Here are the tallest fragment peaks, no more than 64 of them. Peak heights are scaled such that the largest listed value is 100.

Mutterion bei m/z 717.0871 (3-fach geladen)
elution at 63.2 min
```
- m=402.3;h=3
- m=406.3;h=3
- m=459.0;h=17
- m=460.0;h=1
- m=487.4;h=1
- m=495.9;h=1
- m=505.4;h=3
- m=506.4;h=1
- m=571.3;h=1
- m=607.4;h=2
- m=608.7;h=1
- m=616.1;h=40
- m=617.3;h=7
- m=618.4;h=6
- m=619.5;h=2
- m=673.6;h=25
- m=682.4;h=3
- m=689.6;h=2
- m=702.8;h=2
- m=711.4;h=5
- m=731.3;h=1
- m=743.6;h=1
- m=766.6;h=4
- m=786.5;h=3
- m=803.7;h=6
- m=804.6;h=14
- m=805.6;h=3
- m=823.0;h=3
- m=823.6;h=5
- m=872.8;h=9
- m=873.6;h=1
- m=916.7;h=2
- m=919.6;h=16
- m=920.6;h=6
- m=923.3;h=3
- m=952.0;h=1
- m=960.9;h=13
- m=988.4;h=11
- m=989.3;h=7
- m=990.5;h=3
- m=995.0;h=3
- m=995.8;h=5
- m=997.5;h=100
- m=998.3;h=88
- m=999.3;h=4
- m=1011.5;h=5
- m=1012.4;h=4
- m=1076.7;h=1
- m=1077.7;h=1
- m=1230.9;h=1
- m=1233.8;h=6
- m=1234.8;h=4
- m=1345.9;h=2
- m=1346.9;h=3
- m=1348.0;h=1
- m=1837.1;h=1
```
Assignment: [TMTpro]-TVIADDANELPVK[TMTpro]R, 0.99
Elemental formula: C82[13C]14H163N21[15N]4O29
Precursor mass error: -0.2 ppm
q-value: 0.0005
Measured neutral mass: 2148.239 Da
Residues whose order the peaks leave open: A4-D5, A7-E9, P11-K13
Ion assignments:
y4++ 402.3
b1+ 406.3
y5++ 459.0
b2+ 505.4
b2+ M+1 506.4
y8++ 616.1
y9++ 673.6
parent-H2O+++ 711.4
y11++ 766.6
y4+ 803.7
b5+ 804.6
b5+ M+1 805.6
y12++ 823.0
y13++ 872.8
y5+ 916.7
b6+ 919.6
b6+ M+1 920.6
b13++ 988.4
y8+ 1230.9
b9+ 1233.8
b9+ M+1 1234.8
y9+ 1345.9
b10+ 1346.9
b10+ M+1 1348.0

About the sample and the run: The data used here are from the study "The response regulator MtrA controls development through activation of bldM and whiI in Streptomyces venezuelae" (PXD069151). The analysed material came from Streptomyces venezuelae. Sample details: strain: NRRL B-65442; material: mycelium from agar colonies; time: 5 days; mixed channels: wild type and mtrA deletion, each on MYM agar and R2YE agar; genome: NZ_CP018074.1. Proteolysis was carried out with trypsin. The fragmentation method was CID, and the measurements were made on Orbitrap Eclipse. Fragment masses are of low resolution, good to about 0.5 m/z.